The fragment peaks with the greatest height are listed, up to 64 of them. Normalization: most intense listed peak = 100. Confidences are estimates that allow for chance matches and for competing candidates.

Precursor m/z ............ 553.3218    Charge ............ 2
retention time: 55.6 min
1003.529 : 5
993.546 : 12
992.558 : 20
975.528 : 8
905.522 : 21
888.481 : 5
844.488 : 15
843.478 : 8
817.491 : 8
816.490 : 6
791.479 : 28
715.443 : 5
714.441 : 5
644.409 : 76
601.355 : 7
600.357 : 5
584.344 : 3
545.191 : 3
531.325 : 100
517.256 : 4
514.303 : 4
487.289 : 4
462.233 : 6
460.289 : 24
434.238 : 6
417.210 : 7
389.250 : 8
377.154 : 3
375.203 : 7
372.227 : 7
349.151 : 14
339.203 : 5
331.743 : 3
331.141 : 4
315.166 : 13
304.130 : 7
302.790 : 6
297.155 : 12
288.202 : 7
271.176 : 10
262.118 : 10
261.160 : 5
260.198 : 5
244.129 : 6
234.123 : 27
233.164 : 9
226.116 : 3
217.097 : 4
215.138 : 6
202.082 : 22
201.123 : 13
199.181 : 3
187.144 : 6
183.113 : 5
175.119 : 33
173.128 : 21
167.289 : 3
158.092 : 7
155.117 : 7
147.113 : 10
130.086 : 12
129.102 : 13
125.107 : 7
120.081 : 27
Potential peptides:
1. LSNFLAATLR: very high
Elemental formula: C50H84N14O14; Theoretical neutral mass: 1104.6291 Da; Intensity explained: 75%; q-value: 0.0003; From protein: Calponin-homology (CH) domain-containing protein (PROFUN_01425, A0A2P6NT70); Neutral mass: 1104.629 Da; Residues the ladder does not order: none
Labelled peaks: y1+ +R at 175.119; y2+ +L at 288.202; y3+ +T at 389.250; y4+ +A at 460.289; y5+ +A at 531.325; y6+ +L at 644.409; y7+ +F at 791.479; y8+ +N at 905.522; y9+ +S at 992.558; b2+ +LS at 201.123; b3+ +N at 315.166; b4+ +F at 462.233; y1-NH3+ at 158.092; y2-NH3+ at 271.176; y3-NH3+ at 372.227; y5-NH3+ at 514.303; y8-NH3+ at 888.481; y9-NH3+ at 975.528; b2-H2O+ at 183.113; b3-H2O+ at 297.155; a2+ at 173.128; a4+ at 434.238; TL-CO internal at 187.144; SN internal at 202.082; TL internal at 215.138; FL-CO internal at 233.164; NF-CO internal at 234.123; AAT internal at 244.129; FL internal at 261.160; NF internal at 262.118; SNF-H2O internal at 331.141; SNF internal at 349.151; NFL internal at 375.203; imm. F at 120.081

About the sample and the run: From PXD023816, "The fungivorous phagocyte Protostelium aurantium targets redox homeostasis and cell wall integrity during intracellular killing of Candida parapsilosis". Species listed for the study: Lodderomyces parapsilosis and Planoprotostelium fungivorum. Sample details: material: amoeba trophozoite cytoplasmic granules; medium: 2 mM phosphate buffer with Candida parapsilosis as food; extract: 2% acetic acid extract of membrane pellet, 10 kDa concentrated. Cleaved with trypsin. Instrument: Q Exactive HF.